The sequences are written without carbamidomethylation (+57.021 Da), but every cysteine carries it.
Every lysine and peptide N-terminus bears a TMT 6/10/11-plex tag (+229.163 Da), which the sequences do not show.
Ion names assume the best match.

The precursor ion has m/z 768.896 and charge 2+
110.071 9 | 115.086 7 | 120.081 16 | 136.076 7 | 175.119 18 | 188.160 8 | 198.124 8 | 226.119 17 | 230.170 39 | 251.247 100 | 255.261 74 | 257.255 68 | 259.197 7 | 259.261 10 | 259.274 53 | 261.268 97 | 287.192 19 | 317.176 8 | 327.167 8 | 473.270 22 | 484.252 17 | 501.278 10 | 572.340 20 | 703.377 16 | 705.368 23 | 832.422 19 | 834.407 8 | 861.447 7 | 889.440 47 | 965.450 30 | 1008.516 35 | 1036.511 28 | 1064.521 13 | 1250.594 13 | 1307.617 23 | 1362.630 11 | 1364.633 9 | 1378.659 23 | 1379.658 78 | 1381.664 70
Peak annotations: [(175.119, "y1 +R"), (501.278, "y4 +PQT"), (705.368, "y6 +GF"), (834.407, "y7 +E"), (965.450, "y8 +M"), (1064.521, "y9 +V"), (1250.594, "y10 +W"), (287.192, "b1 +G"), (473.270, "b2 +W"), (572.340, "b3 +V"), (703.377, "b4 +M"), (832.422, "b5 +E"), (889.440, "b6 +G"), (1036.511, "b7 +F"), (484.252, "y4-NH3"), (259.197, "a1"), (861.447, "a6"), (1008.516, "a7"), (327.167, "int PQT"), (120.081, "immonium F"), (230.170, "cleaved tag")]
Call: GWVMEGFPQTR
Confidence: 0.99
Modifications: only the fixed ones
Elemental formula: C67[13C]4H106N17[15N]O18S
Share of listed intensity explained: 38%
Organism: Mytilus galloprovincialis
Stretches of unproven order: P8-T10

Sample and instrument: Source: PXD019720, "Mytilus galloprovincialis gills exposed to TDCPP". Sampled organism(s): Mytilus galloprovincialis. The sample: run type: fraction series; material: gills; mixed conditions: control, solvent control (acetone) and TDCPP 10 µg/L at 7 and 28 days; extract: high pH reversed-phase peptide fraction; fraction: fraction 7. The proteins underwent trypsin digestion. The instrument used was LTQ Orbitrap Elite.